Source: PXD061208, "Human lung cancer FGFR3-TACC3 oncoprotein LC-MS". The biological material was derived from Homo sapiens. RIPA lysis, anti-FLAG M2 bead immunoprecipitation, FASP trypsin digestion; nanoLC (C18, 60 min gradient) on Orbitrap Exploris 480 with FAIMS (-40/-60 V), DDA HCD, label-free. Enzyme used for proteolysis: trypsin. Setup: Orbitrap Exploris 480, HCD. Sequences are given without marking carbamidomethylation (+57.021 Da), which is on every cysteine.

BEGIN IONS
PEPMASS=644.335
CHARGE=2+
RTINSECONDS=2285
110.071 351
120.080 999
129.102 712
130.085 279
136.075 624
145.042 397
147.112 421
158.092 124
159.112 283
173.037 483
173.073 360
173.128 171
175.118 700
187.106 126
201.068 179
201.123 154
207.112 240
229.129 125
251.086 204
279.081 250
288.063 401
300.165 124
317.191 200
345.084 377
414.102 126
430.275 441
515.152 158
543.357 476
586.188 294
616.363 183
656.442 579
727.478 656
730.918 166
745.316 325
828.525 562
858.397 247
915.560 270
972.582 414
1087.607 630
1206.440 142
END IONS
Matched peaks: no assignments
First choice: no confident match
Observed mass: 1286.655 Da